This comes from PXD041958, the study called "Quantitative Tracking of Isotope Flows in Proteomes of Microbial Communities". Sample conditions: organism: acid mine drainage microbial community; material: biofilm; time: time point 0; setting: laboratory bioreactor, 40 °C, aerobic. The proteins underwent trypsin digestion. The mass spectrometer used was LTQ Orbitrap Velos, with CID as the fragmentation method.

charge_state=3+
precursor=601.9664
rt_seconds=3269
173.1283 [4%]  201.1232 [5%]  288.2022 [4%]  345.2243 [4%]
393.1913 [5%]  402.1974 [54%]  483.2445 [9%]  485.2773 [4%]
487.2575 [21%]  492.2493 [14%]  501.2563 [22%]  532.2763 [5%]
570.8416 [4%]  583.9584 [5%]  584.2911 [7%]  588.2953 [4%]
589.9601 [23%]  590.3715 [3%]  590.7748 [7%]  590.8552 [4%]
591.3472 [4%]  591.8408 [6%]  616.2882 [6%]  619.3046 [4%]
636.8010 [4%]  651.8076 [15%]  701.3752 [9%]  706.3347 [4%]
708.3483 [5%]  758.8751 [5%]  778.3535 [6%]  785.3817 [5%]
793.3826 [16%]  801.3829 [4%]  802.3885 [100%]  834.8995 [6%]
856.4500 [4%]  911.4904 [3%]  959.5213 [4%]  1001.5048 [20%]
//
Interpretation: TVSTIAGHSFPSSGDGVGK (near certain, 99%)
Modified residues: none | Calculated mass: 1802.8799 Da | Precursor mass error: -1.4 ppm | Intensity explained: 67% | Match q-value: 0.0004 | Order not fixed by the main ion series: T1-V2, G7-F10, G14-K19
Ion assignments: 173.1283 = a2, 201.1232 = b2, 393.1913 = y9-H2O 2+, 402.1974 = y9 2+, 492.2493 = b10-H2O 2+, 501.2563 = b10 2+, 532.2763 = y6, 584.2911 = b12-H2O 2+, 616.2882 = y13 2+, 619.3046 = y7, 651.8076 = y14 2+, 706.3347 = y8, 708.3483 = y15 2+, 758.8751 = y16 2+, 785.3817 = y9-H2O, 793.3826 = y17-H2O 2+, 802.3885 = y17 2+, 1001.5048 = b10